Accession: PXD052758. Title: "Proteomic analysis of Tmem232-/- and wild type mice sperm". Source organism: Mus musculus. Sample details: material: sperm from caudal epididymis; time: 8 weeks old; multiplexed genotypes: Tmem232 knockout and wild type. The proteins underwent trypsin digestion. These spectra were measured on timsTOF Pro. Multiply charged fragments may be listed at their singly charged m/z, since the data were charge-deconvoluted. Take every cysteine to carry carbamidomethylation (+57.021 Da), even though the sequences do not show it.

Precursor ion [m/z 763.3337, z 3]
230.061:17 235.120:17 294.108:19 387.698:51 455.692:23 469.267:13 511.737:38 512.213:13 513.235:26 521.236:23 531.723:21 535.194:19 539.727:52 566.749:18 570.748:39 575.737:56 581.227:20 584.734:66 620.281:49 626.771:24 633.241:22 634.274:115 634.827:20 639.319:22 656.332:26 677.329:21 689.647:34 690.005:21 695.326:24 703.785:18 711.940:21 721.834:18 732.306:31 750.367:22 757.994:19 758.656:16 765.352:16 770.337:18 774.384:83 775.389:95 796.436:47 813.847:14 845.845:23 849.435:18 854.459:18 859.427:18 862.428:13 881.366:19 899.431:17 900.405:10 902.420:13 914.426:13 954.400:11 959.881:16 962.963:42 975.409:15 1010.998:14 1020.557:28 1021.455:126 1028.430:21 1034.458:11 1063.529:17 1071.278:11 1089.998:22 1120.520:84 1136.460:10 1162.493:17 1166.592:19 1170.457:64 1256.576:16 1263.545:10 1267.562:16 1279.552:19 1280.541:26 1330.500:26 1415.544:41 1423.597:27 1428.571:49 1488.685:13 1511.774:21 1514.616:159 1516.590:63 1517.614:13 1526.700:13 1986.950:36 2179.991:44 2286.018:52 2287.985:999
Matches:
- HPKCPECCVVCSPGSFNPR, 0.90
Elemental formula: C94H146N30O29S4
Calculated monoisotopic mass: 2286.9755 Da
Mass error: +1.7 ppm
Matched intensity: 51%
Bonds covered: 7 of 18
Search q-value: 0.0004
Peaks accounted for:
  2287.99 precursor
  1514.62 b12
  1021.46 y9
  634.27 b10++
  1120.52 y10
  774.38 y7
  584.73 b9++
  575.74 b9-H2O++
  387.70 y7++
  732.31 b6-NH3
  677.33 y6
  535.19 b8++
  770.34 y13++
  235.12 b2
  1267.56 b10
  954.40 y16-H2O++